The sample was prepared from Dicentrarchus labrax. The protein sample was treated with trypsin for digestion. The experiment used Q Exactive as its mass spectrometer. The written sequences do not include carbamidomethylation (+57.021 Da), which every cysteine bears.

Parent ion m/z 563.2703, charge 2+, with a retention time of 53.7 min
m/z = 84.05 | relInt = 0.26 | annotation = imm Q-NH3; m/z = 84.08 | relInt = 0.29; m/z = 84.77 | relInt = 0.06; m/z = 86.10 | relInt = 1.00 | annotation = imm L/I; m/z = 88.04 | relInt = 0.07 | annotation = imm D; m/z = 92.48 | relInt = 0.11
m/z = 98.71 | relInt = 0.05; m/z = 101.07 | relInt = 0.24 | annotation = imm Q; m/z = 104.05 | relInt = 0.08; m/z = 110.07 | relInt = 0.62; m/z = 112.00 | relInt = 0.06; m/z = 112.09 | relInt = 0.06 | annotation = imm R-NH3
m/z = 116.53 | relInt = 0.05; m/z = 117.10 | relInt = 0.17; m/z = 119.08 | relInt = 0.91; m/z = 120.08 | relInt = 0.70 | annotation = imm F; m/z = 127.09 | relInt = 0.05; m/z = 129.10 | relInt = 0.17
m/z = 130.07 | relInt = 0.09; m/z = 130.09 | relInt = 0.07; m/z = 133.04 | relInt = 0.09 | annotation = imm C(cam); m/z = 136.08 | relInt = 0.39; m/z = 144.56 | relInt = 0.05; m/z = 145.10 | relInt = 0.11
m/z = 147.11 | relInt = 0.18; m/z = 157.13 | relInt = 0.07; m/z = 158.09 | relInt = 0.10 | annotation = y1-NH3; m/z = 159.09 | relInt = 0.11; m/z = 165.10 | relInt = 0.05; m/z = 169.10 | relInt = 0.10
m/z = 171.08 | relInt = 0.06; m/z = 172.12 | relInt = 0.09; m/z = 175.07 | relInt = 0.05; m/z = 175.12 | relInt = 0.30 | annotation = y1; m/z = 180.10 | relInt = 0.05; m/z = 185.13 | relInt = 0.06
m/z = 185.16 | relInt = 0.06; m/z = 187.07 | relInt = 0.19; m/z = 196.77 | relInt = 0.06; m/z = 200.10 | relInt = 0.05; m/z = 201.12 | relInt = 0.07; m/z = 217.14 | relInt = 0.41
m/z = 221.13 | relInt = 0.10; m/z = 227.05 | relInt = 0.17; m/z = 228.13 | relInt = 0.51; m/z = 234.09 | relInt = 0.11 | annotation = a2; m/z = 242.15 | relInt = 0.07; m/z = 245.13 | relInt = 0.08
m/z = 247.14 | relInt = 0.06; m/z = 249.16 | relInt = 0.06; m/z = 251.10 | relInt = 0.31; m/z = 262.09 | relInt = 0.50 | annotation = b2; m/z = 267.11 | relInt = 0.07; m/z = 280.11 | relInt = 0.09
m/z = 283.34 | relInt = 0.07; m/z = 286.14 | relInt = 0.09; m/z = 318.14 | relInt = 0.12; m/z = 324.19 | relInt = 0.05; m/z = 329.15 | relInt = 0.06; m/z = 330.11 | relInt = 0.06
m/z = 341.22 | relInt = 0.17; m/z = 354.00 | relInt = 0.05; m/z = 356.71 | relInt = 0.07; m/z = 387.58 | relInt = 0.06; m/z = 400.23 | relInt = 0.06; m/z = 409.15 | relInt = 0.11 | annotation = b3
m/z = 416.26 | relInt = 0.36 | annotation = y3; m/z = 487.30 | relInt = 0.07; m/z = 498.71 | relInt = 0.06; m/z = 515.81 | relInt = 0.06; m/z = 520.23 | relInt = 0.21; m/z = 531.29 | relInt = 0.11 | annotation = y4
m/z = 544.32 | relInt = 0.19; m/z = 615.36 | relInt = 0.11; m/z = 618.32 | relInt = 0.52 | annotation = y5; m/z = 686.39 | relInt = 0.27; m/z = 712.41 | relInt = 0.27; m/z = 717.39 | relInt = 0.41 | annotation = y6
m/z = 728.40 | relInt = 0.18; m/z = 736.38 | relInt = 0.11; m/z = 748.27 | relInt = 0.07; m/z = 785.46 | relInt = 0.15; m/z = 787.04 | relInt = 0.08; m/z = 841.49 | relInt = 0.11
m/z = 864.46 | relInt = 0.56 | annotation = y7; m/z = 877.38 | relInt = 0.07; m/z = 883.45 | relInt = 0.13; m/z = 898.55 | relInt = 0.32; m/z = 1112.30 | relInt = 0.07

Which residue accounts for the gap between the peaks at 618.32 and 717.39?
The peaks are 99.07 apart, matching valine (V) with residue mass 99.07.

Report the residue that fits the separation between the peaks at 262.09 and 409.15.
A gap of 147.06 fits phenylalanine (F), residue mass 147.07.

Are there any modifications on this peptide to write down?
Modifications to report: none.

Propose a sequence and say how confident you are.
TCFVSDLQR
Match probability: 99%
Other possibilities: none in contention
Likely also present: VQLVQAAIQR (2+, m/z 563.34): 228.13 [b2] | 341.22 [b3] | 487.30 [y4] | 686.39 [y6] | 785.46 [y7] | 898.55 [y8]